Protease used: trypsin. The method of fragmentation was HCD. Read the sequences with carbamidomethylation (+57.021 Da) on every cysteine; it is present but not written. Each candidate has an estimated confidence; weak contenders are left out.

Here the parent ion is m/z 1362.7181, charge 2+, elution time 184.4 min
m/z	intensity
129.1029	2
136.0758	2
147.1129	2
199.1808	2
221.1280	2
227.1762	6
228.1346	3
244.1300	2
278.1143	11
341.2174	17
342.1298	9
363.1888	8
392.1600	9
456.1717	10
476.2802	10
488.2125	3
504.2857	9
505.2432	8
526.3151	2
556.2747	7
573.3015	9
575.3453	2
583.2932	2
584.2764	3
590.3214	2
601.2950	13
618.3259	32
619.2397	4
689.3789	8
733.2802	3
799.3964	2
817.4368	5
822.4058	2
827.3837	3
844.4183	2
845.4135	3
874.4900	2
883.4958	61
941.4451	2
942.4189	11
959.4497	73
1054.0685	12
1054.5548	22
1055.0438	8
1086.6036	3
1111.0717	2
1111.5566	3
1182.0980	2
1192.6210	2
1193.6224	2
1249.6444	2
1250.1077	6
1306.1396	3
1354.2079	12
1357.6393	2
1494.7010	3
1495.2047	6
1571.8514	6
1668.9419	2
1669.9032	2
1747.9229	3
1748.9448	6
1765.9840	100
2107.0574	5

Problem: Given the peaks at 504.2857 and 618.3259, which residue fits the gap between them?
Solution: The match is asparagine (N): gap 114.0402, residue mass 114.0429.

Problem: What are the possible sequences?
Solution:
  LLNYNPEDPPGSEVLRIQNVLSEK, almost certain, 99%

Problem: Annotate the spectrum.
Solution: y1-H2O = 129.10 | imm. Y = 136.08 | y1 = 147.11 | a2 = 199.18 | b2 = 227.18 | internal LN = 228.13 | internal NY = 278.11 | b3 = 341.22 | internal PED = 342.13 | y3 = 363.19 | internal NYN = 392.16 | internal NPED = 456.17 | y4 = 476.28 | b4 = 504.29 | internal LNYN = 505.24 | y5 = 575.35 | b5-NH3 = 601.30 | b5 = 618.33 | y6 = 689.38 | y7 = 817.44 | b7-NH3 = 827.38 | b7 = 844.42 | y16-H2O^2+ = 874.49 | y16^2+ = 883.50 | b8-H2O = 941.45 | b8-NH3 = 942.42 | b8 = 959.45 | y19^2+ = 1054.07 | y20^2+ = 1111.07 | y21^2+ = 1192.62 | y22^2+ = 1249.64 | prec-NH3^2+ = 1354.21 | y14 = 1571.85 | y15 = 1668.94 | y16-NH3 = 1748.94 | y16 = 1765.98